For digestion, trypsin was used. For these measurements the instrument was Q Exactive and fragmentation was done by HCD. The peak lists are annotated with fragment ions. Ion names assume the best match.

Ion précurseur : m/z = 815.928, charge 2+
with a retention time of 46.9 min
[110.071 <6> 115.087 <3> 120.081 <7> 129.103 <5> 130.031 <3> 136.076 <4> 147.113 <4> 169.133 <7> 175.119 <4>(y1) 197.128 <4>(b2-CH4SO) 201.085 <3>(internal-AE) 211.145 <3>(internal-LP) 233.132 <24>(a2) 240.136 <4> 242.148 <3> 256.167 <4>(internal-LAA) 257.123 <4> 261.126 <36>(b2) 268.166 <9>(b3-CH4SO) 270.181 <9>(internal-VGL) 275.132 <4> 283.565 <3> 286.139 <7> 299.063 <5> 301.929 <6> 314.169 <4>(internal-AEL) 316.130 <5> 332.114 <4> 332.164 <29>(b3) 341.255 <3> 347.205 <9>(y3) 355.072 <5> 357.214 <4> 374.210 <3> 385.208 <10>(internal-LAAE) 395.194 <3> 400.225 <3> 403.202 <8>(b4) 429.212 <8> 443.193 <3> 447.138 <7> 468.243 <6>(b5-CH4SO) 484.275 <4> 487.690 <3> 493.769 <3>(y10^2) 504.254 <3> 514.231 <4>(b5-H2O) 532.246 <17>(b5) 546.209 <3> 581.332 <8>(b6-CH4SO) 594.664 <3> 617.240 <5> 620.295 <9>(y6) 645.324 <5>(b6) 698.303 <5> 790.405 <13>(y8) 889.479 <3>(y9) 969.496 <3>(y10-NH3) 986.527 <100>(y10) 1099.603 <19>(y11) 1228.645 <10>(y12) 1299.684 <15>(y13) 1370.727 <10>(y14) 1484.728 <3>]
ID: M(ox)LAAELPVGLGTDATR (prob. 99%)
Intensity explained: 72%; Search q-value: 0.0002; Observed mass: 1629.841 Da; Stretches of unproven order: M1-L2, G9-L10, G11-D13, A14-T15